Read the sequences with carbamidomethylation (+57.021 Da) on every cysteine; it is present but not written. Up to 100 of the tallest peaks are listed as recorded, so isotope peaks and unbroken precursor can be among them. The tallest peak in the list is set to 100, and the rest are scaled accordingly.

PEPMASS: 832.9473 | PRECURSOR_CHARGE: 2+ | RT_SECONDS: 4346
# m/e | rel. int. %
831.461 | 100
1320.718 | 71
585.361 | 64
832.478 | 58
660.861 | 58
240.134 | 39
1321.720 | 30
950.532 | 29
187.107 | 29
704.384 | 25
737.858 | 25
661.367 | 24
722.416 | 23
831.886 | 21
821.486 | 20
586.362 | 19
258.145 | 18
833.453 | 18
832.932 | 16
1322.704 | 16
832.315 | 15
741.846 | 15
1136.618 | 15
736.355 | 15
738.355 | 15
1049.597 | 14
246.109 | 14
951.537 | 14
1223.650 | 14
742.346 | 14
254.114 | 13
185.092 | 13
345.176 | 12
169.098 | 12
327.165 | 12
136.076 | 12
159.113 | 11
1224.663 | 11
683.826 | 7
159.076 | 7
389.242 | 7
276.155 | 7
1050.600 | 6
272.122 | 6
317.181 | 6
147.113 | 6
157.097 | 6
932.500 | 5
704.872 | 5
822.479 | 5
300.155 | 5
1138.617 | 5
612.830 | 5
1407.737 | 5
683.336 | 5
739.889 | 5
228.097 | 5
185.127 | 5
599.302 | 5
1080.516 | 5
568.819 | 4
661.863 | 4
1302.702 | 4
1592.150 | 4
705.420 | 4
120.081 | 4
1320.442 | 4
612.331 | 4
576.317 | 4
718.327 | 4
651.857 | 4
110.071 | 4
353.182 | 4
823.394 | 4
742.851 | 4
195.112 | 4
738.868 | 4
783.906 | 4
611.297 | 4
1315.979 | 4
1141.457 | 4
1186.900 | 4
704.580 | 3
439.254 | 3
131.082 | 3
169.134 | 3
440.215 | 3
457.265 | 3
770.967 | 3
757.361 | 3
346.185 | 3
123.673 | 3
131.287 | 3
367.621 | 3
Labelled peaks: 110.071 is immonium H, 131.082 is internal SA-CO, 147.113 is y1, 157.097 is internal SP-CO, 159.076 is internal SA, 159.113 is a2, 169.098 is b2-H2O, 185.092 is internal SP, 187.107 is b2, 228.097 is internal SAS-H2O, 240.134 is b3-H2O, 246.109 is internal SAS, 254.114 is internal SPS-H2O, 258.145 is b3, 272.122 is internal SPS, 276.155 is y2, 317.181 is a4, 327.165 is b4-H2O, 345.176 is b4, 389.242 is y3, 439.254 is internal PVLE, 568.819 is y10++, 585.361 is y5, 586.362 is y5 13C, 599.302 is internal PSSVEV, 612.331 is y11++, 612.830 is y11++ 13C, 651.857 is y12-H2O++, 660.861 is y12++, 661.367 is y12++ 13C, 661.863 is y12++ 13C2, 704.384 is y13++, 722.416 is y6, 739.889 is y14++, 821.486 is y7, 932.500 is y8-H2O, 950.532 is y8, 951.537 is y8 13C, 1049.597 is y9, 1050.600 is y9 13C, 1080.516 is b11, 1136.618 is y10, 1223.650 is y11, 1224.663 is y11 13C, 1302.702 is y12-H2O, 1320.718 is y12, 1321.720 is y12 13C, 1407.737 is y13
Assignment: VSASPSSVEVHPVLEK
Estimated confidence: 99%
Other possibilities: none close
Elemental formula: C73H121N19O25 | Bond coverage: 13 of 15 | Taxon: Homo sapiens

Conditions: Sample: Homo sapiens. Sample conditions: material: cultured cells; method: SILAC triplex (light, medium, heavy), Q Exactive HCD DDA; mixed cell types: embryonic stem cells, embryonic stem cell-derived MSC, bone marrow-derived MSC; extract: cytosolic protein fraction; fraction: 5. Peptide fragmentation: HCD.